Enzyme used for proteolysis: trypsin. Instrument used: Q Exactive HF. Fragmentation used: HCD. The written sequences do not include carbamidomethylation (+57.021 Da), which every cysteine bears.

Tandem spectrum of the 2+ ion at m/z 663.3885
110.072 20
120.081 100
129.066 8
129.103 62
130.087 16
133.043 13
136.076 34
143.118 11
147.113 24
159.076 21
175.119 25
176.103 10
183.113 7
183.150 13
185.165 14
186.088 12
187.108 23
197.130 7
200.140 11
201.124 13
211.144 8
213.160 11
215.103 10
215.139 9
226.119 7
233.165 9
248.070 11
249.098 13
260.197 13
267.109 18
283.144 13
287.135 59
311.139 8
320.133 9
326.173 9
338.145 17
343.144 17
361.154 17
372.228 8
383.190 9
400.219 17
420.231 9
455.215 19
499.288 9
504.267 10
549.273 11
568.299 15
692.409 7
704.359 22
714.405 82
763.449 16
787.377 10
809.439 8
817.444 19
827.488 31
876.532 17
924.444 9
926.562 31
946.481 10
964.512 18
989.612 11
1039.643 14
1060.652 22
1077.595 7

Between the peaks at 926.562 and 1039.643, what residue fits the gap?
That is a gap of 113.081, so it matches leucine or isoleucine (L/I) (residue mass 113.084).

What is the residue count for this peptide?
The peptide is 12 residues long.

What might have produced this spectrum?
TGQIVIPIDELK [0.99]

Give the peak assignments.
y1 at 147.11; y2 at 260.20; y4 at 504.27; y6 at 714.41; y7 at 827.49; y8 at 926.56; y9 at 1039.64; b2 at 159.08; b3 at 287.14; b4 at 400.22; b5 at 499.29; y1-18 at 129.10; y1-17 at 130.09; b4-17 at 383.19; int PID at 326.17; int PIDE at 455.22; int PIDEL at 568.30
Likely co-fragmented peptide: CSLFITAIEDR (2+), giving y1 at 175.12; b2 at 248.07; b3 at 361.15; y6 at 704.36; y7 at 817.44; y8 at 964.51; y9 at 1077.60